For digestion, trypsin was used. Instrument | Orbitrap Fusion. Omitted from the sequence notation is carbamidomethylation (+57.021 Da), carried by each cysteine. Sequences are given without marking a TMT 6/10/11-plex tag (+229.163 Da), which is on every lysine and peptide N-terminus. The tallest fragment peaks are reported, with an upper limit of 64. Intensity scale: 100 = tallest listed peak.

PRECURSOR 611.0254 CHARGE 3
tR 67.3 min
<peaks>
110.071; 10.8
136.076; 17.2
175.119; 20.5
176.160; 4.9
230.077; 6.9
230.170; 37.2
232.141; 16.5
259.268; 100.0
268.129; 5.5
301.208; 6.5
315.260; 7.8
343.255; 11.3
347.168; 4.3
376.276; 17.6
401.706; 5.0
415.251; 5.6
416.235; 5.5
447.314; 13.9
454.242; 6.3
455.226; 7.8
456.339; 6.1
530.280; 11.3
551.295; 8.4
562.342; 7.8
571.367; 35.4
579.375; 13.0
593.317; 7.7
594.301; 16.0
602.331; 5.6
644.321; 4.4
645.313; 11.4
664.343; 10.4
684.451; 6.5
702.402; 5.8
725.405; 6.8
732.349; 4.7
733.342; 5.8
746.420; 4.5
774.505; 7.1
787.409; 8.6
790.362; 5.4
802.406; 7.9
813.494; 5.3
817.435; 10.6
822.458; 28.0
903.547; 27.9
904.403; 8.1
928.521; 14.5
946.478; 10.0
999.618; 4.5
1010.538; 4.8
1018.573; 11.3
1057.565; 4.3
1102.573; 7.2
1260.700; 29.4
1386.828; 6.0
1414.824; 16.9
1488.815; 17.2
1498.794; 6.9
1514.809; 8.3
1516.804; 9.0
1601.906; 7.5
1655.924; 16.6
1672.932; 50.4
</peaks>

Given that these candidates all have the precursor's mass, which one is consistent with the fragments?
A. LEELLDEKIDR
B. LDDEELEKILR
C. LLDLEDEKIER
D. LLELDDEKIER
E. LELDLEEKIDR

C (LLDLEDEKIER). Matches among the b and y ions: 3 for A, 3 for B, 14 for C, 11 for D and 5 for E.

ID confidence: confident, 99%
Explained peaks: 175.119 is y1+ | 230.170 is intact tag | 315.260 is a1+ | 343.255 is b1+ | 456.339 is b2+ | 571.367 is b3+ | 684.451 is b4+ | 774.505 is y4+ | 813.494 is b5+ | 903.547 is y5+ | 928.521 is b6+ | 1018.573 is y6+ | 1057.565 is b7+ | 1260.700 is y8+ | 1386.828 is a8+ | 1414.824 is b8+ | 1488.815 is y10+
Apparently also in the isolation window: LIDMDEVGQEAVQR (3+), giving 602.331 is y5+ | 702.402 is b4+ | 787.409 is y7+ | 817.435 is b5+ | 946.478 is b6+ | 1102.573 is b8+